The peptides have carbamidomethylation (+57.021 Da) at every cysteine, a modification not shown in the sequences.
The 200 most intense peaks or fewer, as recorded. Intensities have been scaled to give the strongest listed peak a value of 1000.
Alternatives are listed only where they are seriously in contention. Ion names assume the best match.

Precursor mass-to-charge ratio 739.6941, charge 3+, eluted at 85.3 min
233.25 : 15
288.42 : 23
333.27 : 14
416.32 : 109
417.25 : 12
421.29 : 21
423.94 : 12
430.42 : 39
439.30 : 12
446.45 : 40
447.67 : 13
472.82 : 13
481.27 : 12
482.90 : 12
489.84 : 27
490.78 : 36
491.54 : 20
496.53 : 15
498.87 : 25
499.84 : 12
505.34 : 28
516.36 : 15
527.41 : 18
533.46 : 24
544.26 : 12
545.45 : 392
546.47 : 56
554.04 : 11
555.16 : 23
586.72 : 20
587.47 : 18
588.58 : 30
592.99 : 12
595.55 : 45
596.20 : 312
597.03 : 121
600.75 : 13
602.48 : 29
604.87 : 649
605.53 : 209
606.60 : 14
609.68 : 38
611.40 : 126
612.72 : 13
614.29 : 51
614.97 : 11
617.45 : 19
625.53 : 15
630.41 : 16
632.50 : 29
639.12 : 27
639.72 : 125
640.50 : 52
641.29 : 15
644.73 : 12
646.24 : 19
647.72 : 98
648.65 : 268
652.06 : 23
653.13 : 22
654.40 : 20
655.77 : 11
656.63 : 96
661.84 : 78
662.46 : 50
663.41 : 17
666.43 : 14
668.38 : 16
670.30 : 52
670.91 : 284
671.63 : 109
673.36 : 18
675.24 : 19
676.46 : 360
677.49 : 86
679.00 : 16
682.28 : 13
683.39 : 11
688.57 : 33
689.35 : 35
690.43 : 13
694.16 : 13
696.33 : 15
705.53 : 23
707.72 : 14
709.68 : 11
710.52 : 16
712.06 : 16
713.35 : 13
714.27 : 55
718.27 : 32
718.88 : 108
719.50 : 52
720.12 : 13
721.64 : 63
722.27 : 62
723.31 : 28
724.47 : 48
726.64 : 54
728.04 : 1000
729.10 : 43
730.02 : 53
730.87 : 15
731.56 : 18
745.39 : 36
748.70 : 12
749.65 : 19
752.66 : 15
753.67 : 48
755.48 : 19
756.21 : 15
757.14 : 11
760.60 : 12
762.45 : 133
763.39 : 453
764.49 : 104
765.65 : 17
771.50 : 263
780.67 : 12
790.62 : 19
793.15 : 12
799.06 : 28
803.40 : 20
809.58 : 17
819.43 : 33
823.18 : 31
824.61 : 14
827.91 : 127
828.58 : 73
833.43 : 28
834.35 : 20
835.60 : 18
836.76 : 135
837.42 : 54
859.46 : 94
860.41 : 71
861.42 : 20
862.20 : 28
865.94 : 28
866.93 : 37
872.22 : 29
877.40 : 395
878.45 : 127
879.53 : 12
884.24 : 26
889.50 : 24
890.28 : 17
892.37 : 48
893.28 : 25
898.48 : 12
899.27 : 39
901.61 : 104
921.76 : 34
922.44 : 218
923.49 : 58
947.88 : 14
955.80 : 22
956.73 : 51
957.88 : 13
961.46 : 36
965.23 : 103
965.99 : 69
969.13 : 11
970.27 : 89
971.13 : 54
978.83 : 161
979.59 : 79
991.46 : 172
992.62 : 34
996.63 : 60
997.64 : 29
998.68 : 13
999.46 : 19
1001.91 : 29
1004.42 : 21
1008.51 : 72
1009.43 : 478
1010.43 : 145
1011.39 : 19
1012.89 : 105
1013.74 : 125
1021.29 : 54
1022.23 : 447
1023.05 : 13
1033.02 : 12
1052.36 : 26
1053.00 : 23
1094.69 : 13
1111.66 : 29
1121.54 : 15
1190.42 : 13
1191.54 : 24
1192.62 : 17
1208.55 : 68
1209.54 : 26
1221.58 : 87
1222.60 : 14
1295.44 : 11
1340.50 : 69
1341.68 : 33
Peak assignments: none
Top candidate: unidentified

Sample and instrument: The sample under study is from Saccharomyces cerevisiae. Recorded for this sample: material: mother cells; treatment: alpha-factor synchronization; time: one cell cycle after G1 release; fraction: fraction 9. enzyme=trypsin. The instrument used was LTQ Orbitrap. Fragment tolerance: 0.5 m/z.